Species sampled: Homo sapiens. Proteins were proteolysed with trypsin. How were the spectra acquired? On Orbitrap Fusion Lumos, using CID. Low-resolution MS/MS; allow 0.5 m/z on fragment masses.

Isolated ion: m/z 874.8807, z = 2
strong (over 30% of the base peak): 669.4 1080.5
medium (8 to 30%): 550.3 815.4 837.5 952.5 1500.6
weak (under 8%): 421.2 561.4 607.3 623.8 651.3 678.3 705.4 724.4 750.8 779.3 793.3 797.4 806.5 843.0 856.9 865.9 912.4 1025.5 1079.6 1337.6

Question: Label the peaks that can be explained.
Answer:
y5: 669.4
y6: 797.4
y7: 912.4
b3: 561.4
b4: 724.4
b5: 837.5
b6: 952.5
b7: 1080.5
b9: 1337.6
b10: 1500.6
y5-18: 651.3
y6-18: 779.3
p-18(2+): 865.9

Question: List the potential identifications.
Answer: (tmt)-TDDYLDQPC(cam)YET (99%)

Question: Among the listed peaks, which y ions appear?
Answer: y5, y6 and y7.

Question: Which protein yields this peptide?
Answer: Rab GDP dissociation inhibitor beta (GDI2, P50395), residues 194 to 205.

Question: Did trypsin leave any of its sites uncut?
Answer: Zero.

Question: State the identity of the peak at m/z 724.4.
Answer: The signal at m/z 724.4 corresponds to b4, namely the first 4 residues (TDDY), charge 1+.